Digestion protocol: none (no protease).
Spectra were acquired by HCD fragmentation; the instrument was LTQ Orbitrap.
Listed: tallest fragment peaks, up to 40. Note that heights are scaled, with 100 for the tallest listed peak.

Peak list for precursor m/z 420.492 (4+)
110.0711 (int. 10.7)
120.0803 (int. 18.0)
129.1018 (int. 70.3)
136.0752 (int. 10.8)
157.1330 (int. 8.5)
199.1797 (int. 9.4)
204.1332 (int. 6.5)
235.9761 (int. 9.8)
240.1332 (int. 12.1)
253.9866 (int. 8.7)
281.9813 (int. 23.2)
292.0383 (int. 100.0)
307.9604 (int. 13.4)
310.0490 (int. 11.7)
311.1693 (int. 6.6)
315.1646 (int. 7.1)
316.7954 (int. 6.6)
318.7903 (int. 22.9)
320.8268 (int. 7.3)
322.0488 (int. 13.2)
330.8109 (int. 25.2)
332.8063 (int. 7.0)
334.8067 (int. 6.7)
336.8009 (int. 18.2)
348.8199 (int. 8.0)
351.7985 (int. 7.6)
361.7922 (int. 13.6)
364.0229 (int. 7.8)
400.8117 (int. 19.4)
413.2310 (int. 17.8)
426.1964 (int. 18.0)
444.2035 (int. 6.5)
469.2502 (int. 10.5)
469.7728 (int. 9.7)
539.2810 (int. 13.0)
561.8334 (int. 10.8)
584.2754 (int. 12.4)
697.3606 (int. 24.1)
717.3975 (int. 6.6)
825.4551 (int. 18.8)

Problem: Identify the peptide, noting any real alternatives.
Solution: EKADIALIKIDHQGK
Posterior probability: 99%

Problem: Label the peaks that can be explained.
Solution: [(110.0711, "immonium H"), (129.1018, "y1-H2O"), (204.1332, "y2"), (240.1332, "b2-H2O"), (311.1693, "b3-H2O"), (315.1646, "y3-NH3"), (413.2310, "y7++"), (426.1964, "b4-H2O"), (444.2035, "b4"), (469.2502, "y4"), (469.7728, "y8++"), (539.2810, "b5-H2O"), (561.8334, "y10++"), (584.2754, "y5"), (697.3606, "y6"), (825.4551, "y7")]

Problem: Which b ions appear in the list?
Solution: b4.

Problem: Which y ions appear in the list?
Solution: y2, y4, y5, y6, y7, y8 and y10.

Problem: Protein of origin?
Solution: Serine protease HTRA1 (HTRA1, Q92743), residues 247 to 261.